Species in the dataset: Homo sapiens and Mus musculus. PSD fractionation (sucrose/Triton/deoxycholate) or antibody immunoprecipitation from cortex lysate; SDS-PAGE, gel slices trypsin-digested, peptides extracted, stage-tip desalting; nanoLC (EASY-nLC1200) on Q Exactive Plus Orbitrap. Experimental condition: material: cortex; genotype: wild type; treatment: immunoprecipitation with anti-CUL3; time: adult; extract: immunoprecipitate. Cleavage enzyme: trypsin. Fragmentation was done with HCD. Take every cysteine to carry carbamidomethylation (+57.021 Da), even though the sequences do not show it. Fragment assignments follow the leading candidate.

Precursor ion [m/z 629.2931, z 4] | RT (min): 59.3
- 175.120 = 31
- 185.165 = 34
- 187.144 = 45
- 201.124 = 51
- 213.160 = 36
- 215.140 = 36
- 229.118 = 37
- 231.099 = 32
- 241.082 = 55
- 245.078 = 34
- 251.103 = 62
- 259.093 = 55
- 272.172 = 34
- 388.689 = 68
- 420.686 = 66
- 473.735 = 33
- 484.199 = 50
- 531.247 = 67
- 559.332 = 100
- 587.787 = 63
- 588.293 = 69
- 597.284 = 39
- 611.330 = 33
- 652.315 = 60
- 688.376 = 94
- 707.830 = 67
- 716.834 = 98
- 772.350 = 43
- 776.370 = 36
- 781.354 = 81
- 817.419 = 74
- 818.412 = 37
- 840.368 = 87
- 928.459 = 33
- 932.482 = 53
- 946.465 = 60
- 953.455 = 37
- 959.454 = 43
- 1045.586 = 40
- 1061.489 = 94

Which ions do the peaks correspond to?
[(559.332, "y5"), (688.376, "y6"), (817.419, "y7"), (946.465, "y8"), (473.735, "y8 2+"), (1061.489, "y9"), (531.247, "y9 2+"), (587.787, "y10 2+"), (652.315, "y11 2+"), (716.834, "y12 2+"), (781.354, "y13 2+"), (484.199, "b4"), (597.284, "b5"), (840.368, "b7"), (420.686, "b7 2+"), (953.455, "b8"), (928.459, "y8-H2O"), (707.830, "y12-H2O 2+"), (772.350, "y13-H2O 2+"), (776.370, "b7-CH4SO"), (201.124, "internal DL-CO"), (229.118, "internal DL"), (231.099, "internal EE-CO"), (241.082, "internal EE-H2O"), (245.078, "internal DE"), (259.093, "internal EE"), (588.293, "y10 2+ isotope")]

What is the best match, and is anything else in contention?
M[Oxidation]QAHIQDLEEQ[Deamidated]LDEEEGARQK (highly likely)